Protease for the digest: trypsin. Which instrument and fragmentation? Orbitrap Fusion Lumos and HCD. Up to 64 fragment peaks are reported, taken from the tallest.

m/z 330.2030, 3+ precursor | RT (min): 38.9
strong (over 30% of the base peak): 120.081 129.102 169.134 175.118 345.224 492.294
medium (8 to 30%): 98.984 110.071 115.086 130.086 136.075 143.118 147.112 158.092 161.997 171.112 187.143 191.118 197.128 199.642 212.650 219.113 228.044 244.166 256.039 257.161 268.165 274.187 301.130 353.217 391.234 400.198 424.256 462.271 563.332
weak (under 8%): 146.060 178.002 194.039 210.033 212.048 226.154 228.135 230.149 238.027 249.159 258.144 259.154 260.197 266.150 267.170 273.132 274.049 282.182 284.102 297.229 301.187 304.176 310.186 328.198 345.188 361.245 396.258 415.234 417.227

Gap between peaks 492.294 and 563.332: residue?
The gap equals 71.038 and corresponds to alanine (A), which has a residue mass of 71.037.

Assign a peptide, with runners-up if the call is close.
- TKPVAFAVR | 99%

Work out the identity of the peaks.
- 175.118: y1
- 274.187: y2
- 345.224: y3
- 492.294: y4
- 563.332: y5
- 230.149: b2
- 249.159: b5++
- 158.092: y1-NH3
- 257.161: y2-NH3
- 328.198: y3-NH3
- 268.165: internal PVA
- 396.258: internal KPVA
- 415.234: internal PVAF
- 120.081: immonium F

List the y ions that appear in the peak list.
y1, y2, y3, y4 and y5.

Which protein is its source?
Voltage-dependent L-type calcium channel subunit beta-1 (Cacnb1, Q8R3Z5), residues 98 to 106; the same sequence is also encoded elsewhere (other genes: 1).